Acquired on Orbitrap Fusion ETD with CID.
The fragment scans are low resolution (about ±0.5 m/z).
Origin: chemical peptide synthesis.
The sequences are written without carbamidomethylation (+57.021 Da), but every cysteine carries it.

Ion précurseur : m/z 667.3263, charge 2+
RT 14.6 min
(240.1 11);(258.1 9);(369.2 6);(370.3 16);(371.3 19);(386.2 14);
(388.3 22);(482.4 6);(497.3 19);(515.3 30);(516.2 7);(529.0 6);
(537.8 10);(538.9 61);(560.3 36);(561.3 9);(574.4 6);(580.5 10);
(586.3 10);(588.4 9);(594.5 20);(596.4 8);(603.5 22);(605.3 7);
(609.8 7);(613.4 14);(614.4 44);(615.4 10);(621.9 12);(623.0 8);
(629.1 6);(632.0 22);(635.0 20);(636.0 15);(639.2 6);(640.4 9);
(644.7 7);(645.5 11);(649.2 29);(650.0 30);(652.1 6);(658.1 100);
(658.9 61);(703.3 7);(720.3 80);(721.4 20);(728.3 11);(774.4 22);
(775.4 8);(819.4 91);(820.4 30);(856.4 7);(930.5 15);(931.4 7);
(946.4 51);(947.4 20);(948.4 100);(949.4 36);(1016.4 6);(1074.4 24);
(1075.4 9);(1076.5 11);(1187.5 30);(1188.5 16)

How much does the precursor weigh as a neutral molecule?
1332.638 Da, found by subtracting 1.00728 from the m/z and multiplying the difference by 2.

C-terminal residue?
Lysine, K.

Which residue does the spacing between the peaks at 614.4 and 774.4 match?
Here the gap is 160.0, a match for cysteine (C) with carbamidomethylation with its residue mass of 160.0.

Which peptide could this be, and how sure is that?
AGEKEVCGDQIK
Estimated probability: 0.99

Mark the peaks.
m/z 240.1: b3-H2O
m/z 258.1: b3
m/z 369.2: b4-NH3
m/z 370.3: y3-H2O
m/z 371.3: y3-NH3
m/z 386.2: b4
m/z 388.3: y3
m/z 497.3: b5-H2O
m/z 515.3: b5
m/z 516.2: b5 M+1
m/z 537.8: b10²⁺
m/z 538.9: y9²⁺
m/z 560.3: y5
m/z 561.3: y5 M+1
m/z 586.3: a6
m/z 594.5: b11²⁺ or y10-H2O²⁺
m/z 596.4: b6-H2O
m/z 603.5: y10²⁺
m/z 614.4: b6
m/z 615.4: b6 M+1
m/z 632.0: y11²⁺
m/z 658.1: precursor-H2O²⁺
m/z 703.3: y6-NH3
m/z 720.3: y6
m/z 721.4: y6 M+1
m/z 774.4: b7
m/z 775.4: b7 M+1
m/z 819.4: y7
m/z 820.4: y7 M+1
m/z 930.5: y8-H2O
m/z 946.4: b9
m/z 947.4: b9 M+1
m/z 948.4: y8
m/z 949.4: y8 M+1
m/z 1074.4: b10
m/z 1075.4: b10 M+1
m/z 1076.5: y9
m/z 1187.5: b11
m/z 1188.5: b11 M+1

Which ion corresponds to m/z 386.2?
Peak m/z 386.2 -> b4: the first 4 residues (AGEK), charge 1+.

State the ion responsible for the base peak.
That's y8 at m/z 948.4, in other words the last 8 residues (EVCGDQIK), charge 1+.

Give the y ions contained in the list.
y3, y5, y6, y7, y8, y9, y10 and y11.

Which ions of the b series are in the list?
b3, b4, b5, b6, b7, b9, b10 and b11.